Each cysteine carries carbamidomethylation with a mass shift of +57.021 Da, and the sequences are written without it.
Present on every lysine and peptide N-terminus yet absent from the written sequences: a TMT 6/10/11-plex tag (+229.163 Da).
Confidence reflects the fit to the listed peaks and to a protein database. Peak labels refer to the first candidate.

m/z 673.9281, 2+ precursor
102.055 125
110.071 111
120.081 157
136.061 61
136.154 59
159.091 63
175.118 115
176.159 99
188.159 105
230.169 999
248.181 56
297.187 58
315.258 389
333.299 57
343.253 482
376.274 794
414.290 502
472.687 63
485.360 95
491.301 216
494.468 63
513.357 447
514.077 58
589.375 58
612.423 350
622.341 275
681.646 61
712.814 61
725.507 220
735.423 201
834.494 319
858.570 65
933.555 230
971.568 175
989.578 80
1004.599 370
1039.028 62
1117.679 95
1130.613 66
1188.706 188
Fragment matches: {"230.169": "whole tag", "315.258": "a1", "343.253": "b1", "376.274": "y1", "414.290": "b2", "485.360": "a3", "491.301": "y2", "513.357": "b3", "612.423": "b4", "622.341": "y3", "725.507": "b5", "735.423": "y4", "834.494": "y5", "933.555": "y6", "971.568": "b7", "1004.599": "y7"}
Putative IDs:
#1 IAVVIMDK 0.99
Error: +0.6 ppm
Explained intensity: 75%
Bonds covered: 7 of 7
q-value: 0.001
Taxon: Nematostella vectensis
Order not shown by the fragments: none

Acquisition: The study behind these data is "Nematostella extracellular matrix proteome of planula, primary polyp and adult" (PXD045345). Sample from Nematostella vectensis. Experimental condition: material: decellularized mesoglea (extracellular matrix). The peptides come from proteins digested with trypsin. Source instrument: Q Exactive.